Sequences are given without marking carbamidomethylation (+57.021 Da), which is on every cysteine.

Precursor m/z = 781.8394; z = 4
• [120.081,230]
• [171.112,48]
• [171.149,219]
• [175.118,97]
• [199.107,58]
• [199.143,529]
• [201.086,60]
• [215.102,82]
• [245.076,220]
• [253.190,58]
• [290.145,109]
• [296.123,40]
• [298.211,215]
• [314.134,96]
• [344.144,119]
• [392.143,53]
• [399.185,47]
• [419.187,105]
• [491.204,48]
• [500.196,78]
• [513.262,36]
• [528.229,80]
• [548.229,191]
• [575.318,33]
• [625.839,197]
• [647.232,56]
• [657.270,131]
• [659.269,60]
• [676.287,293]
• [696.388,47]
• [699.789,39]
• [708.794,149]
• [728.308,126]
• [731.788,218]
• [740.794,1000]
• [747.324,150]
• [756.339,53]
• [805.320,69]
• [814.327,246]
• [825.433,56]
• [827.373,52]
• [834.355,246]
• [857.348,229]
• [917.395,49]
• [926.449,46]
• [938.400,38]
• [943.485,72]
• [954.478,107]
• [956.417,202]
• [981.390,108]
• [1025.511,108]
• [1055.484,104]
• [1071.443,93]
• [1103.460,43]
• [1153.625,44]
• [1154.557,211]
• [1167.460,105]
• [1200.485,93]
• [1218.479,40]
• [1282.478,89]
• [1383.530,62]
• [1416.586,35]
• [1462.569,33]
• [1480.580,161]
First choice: VVVPATEEEAEVDEFPTDGEM[Oxidation]SAQEEDR
Estimated probability: 99%
Mods: oxidation on M21
Chemical formula: C129H198N32O56S
Calculated monoisotopic mass: 3123.3350 Da
Intensity explained: 80%
Protein: Pescadillo homolog (PES1, O00541)
Position in protein: 286-313
Organism: Homo sapiens
Measured neutral mass: 3123.328 Da
Order taken from the database: P4-E7, V12-E14, G19-E20
Fragment annotation:
120.081 → Imm-F
171.112 → PT-28 internal
171.149 → a2
175.118 → y1
199.107 → PT internal
199.143 → b2
201.086 → EA internal
215.102 → VD internal
245.076 → DE internal
290.145 → y2
296.123 → PTD-18 internal
298.211 → b3
314.134 → PTD internal
344.144 → EVD internal
392.143 → DEF internal
399.185 → PATE internal
419.187 → y3
500.196 → PTDGE internal
528.229 → PATEE internal
548.229 → y4
647.232 → PTDGEM[Oxidation] internal
657.270 → PATEEE internal
676.287 → y5
696.388 → b7
708.794 → y13-64^2+
731.788 → y13-18^2+
740.794 → y13^2+
747.324 → y6
805.320 → y14-18^2+
814.327 → y14^2+
825.433 → b8
834.355 → y7
917.395 → y8-64
954.478 → b9
981.390 → y8
1025.511 → b10
1103.460 → y10-64
1154.557 → b11
1167.460 → y10
1218.479 → y11-64
1282.478 → y11
1383.530 → y12
1416.586 → y13-64
1462.569 → y13-18
1480.580 → y13

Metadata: The origin of the sample is Homo sapiens. The digest was prepared with trypsin. Fragment ions were generated by HCD.